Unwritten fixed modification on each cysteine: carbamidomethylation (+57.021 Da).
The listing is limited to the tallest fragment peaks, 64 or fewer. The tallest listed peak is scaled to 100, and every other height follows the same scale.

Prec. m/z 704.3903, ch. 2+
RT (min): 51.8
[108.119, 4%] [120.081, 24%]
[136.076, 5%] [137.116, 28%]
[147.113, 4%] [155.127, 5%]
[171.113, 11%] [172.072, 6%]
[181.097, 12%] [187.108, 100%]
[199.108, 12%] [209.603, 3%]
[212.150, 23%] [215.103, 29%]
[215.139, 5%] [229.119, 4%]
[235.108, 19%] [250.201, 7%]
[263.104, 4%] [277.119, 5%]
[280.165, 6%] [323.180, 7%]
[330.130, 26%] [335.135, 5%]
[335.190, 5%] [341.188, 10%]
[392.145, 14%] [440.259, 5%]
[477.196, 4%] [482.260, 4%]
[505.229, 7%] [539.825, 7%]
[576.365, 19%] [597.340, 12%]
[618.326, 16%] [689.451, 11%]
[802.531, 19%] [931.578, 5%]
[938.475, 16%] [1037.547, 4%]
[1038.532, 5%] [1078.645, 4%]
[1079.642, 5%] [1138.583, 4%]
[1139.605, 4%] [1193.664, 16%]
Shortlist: {"DVDFELIK(+8.01)VEGK(+8.01)": "99%"}
Modifications: a heavy SILAC label on K8 and a heavy SILAC label on K12
Calculated monoisotopic mass: 1406.7628 Da
Error: +2.3 ppm
Explained intensity: 79%
Bond coverage: 10 of 11
From protein: T-complex protein 1 subunit epsilon (CCT5, P48643)
Measured neutral mass: 1406.766 Da
Peak assignments: 120.08 -> immonium F, 137.12 -> y1-H2O, 155.13 -> y1, 187.11 -> a2, 212.15 -> y2, 215.10 -> b2, 229.12 -> int VE, 235.11 -> int DF-CO, 250.20 -> int IK(+8.01), 263.10 -> int DF, 277.12 -> int FE, 323.18 -> y3-H2O, 330.13 -> b3, 341.19 -> y3, 392.15 -> int DFE, 440.26 -> y4, 477.20 -> b4, 505.23 -> int DFEL, 539.83 -> y9^2, 576.37 -> y5, 597.34 -> y10^2, 618.33 -> b11-H2O^2, 689.45 -> y6, 802.53 -> y7, 931.58 -> y8, 1078.65 -> y9, 1079.64 -> y9+i, 1193.66 -> y10

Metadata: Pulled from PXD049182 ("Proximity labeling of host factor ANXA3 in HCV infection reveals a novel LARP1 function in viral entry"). Sample details: organism: Homo sapiens; hepatitis C virus; strain: Huh7.5; material: cell lysate streptavidin pull-down; extract: biotinylated proteins, streptavidin enrichment, in-gel trypsin digest. Enzymatic digestion was performed using trypsin. Spectra were recorded on Q Exactive using HCD fragmentation.